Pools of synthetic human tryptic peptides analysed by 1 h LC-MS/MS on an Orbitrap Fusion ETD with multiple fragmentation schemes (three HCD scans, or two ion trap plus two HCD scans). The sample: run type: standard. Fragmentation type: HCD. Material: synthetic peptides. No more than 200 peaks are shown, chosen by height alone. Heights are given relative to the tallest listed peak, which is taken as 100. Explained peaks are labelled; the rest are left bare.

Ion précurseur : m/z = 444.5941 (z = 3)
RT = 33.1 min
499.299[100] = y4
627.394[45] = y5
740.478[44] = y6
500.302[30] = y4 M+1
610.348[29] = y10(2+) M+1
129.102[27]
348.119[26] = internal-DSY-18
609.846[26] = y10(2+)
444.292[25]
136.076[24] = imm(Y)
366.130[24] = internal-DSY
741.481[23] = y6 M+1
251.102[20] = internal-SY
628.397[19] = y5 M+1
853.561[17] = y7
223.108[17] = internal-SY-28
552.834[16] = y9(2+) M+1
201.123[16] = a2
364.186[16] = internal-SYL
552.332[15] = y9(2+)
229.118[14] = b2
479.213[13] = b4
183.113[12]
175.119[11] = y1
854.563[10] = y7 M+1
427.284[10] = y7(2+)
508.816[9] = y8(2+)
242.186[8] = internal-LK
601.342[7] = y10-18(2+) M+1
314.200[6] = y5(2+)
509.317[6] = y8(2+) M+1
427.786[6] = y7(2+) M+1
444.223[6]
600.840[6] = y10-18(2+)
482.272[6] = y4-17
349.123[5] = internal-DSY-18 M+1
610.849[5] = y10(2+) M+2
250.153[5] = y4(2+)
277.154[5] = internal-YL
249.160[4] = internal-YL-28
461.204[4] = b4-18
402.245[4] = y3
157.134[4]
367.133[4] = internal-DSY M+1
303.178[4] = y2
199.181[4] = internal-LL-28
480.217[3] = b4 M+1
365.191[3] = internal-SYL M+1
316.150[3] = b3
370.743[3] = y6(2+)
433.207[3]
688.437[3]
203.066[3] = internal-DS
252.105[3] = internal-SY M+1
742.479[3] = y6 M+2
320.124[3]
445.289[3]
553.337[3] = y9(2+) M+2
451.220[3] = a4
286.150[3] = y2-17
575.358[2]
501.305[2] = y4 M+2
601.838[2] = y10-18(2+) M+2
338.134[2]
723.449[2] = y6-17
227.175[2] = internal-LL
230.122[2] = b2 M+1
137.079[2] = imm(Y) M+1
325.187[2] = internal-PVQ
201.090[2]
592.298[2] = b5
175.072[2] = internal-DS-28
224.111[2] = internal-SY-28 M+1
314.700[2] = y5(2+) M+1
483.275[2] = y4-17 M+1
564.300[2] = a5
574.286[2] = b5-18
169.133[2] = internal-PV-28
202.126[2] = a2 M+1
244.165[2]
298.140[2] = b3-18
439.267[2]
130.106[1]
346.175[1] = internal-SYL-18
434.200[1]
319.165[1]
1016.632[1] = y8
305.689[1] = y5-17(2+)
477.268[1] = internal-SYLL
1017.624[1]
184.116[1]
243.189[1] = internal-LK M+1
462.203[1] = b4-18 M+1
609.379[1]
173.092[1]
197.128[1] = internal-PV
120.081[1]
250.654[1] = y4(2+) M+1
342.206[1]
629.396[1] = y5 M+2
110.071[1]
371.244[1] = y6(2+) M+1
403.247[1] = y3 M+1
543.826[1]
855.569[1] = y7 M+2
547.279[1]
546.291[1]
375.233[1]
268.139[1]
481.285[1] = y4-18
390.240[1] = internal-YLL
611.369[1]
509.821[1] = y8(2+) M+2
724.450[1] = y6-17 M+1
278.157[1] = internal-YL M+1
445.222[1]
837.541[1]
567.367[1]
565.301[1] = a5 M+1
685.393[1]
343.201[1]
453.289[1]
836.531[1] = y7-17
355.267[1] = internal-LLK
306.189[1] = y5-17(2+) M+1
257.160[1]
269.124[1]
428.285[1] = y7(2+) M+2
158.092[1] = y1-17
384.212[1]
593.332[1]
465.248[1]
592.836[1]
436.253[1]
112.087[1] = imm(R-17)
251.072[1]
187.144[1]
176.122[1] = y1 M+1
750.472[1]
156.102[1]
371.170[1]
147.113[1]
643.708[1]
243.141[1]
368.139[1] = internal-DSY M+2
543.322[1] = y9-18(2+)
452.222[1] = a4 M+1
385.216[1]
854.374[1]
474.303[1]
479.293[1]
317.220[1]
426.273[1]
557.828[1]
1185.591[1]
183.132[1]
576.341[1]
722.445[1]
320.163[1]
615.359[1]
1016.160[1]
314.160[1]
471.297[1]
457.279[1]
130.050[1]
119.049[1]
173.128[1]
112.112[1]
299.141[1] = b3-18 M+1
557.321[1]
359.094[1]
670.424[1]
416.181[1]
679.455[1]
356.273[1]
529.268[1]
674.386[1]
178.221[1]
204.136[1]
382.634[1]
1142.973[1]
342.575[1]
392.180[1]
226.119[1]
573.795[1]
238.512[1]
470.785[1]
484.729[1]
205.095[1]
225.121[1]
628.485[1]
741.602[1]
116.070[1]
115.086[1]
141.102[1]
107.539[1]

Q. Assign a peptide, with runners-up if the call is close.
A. LDSYLLKPVQR
Confidence: confident, 99%
Not ruled out: none

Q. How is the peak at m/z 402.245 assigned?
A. At m/z 402.245 the ion is y3, which denotes the last 3 residues (VQR), charge 1+.